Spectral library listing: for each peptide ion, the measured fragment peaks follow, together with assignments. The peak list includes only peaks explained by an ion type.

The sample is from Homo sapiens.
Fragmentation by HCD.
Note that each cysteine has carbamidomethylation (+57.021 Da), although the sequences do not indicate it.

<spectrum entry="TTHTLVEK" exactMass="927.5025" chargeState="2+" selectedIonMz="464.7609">
<mz_array>363.714 130.087 726.418 589.361 354.706 147.114 455.756 110.073 175.109 258.145 239.116 129.103 451.267 536.285 414.239 653.372 405.233 375.225 554.297 488.310 340.163 276.157 322.154 203.104</mz_array>
<intensity_array>1.00 0.47 0.41 0.34 0.34 0.33 0.30 0.27 0.25 0.22 0.13 0.13 0.12 0.12 0.12 0.11 0.11 0.08 0.08 0.07 0.07 0.07 0.06 0.05</intensity_array>
<label>"y(6)^2" "y(1)-NH3" "y(6)" "y(5)" "y(6)-H2O^2" "y(1)" "prec-H2O^2" "Imm-H" "a(2)" "y(2)-H2O" "int TH" "y(1)-H2O" "int HTLV" "b(5)-H2O" "y(7)^2" "b(6)" "y(7)-H2O^2" "y(3)" "b(5)" "y(4)" "b(3)" "y(2)" "b(3)-H2O" "b(2)"</label>
</spectrum>
P(correct): 99%

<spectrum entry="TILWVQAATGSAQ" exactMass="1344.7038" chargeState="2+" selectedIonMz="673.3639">
<mz_array>147.077 187.145 215.140 130.051 218.115 159.093 328.225 101.072 300.173 463.217 201.089 514.309 228.135 197.129 272.177</mz_array>
<intensity_array>1.00 0.94 0.67 0.57 0.33 0.22 0.22 0.17 0.13 0.13 0.13 0.11 0.10 0.09 0.09</intensity_array>
<label>"y(1)" "a(2)" "b(2)" "y(1)-NH3" "y(2)" "Imm-W" "b(3)" "Imm-Q" "int LW" "y(5)" "y(2)-NH3" "b(4)" "int VQ" "b(2)-H2O" "int LW-CO"</label>
</spectrum>
P(correct): 99%